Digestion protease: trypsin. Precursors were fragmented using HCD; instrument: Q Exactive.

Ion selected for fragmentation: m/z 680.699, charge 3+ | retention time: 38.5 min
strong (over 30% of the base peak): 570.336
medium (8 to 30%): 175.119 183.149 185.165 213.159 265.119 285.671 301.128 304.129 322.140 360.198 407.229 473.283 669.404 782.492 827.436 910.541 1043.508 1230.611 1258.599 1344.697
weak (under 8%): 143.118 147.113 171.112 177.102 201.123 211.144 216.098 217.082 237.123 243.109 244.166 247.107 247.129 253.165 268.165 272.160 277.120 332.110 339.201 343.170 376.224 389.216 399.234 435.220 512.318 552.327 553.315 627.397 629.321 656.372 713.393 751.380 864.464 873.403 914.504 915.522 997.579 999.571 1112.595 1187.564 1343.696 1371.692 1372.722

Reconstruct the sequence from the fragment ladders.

Neutral precursor mass: 2039.075 Da, from m/z 680.699 at charge 3+.

Take water plus a proton (19.018) as the start and read the y series from the C-terminus:
y1 175.119: +156.101 = R
y? 360.198: +185.079 = a gap that fits A + N, or G + Q (order open)
y? 473.283: +113.085 = L/I
y? 570.336: +97.053 = P
y? 669.404: +99.068 = V
y? 782.492: +113.088 = L/I
y? 910.541: +128.049 = a gap that fits Q, or A + G (order open)
y? 997.579: +87.038 = S
y? 1112.595: +115.016 = D
Last y -> MH+ (whole peptide): 927.49 = a stretch that the mass alone does not identify

The b-ion series, read from the N-terminus, with a start of 1.007 (one proton):
b? 399.234: +398.227 = a stretch that the mass alone does not identify
b? 512.318: +113.084 = L/I
b? 656.372: +144.054 = a gap that fits G + S (order open)
b? 713.393: +57.021 = G
b? 827.436: +114.043 = N
b? 1043.508: +216.072 = a gap that fits D + T, or E + S (order open)
b? 1187.564: +144.056 = a gap that fits G + S (order open)
b? 1258.599: +71.035 = A
b? 1371.692: +113.093 = L/I

Between the cleavages of b 827.436 and y 1112.595, by the precursor mass: 101.06 = T
Between the cleavages of b 1187.564 and y 910.541, by the precursor mass: 57.02 = G

Result: <398.227>L<144.054>GNTDSGALVPL<185.079>R, incomplete where a mass is shown. L = Leu or Ile.

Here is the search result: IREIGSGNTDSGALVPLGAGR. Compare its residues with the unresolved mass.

The gap of 398.227 is IRE, calculated 398.228.
The gap of 144.054 is GS, calculated 144.053.
The gap of 185.079 is GAG, calculated 185.080.
Peptide mass: 2039.076 Da (calculated).

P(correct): 0.99
Fragment matches: 143.118 [internal-IG-CO], 171.112 [internal-IG], 175.119 [y1+], 183.149 [internal-PL-CO], 185.165 [internal-LV-CO], 211.144 [internal-PL], 213.159 [internal-LV], 216.098 [internal-NT], 217.082 [internal-TD], 253.165 [b2-NH3+], 268.165 [internal-PLG], 285.671 [y6++], 339.201 [internal-PLGA], 343.170 [y4-NH3+], 360.198 [y4+], 399.234 [b3+], 473.283 [y5+], 512.318 [b4+], 570.336 [y6+], 656.372 [b6+], 669.404 [y7+], 713.393 [b7+], 782.492 [y8+], 827.436 [b8+], 910.541 [y10+], 997.579 [y11+], 1043.508 [b10+], 1112.595 [y12+], 1187.564 [b12+], 1230.611 [a13+], 1258.599 [b13+], 1343.696 [a14+], 1344.697 [a14+ iso1], 1371.692 [b14+]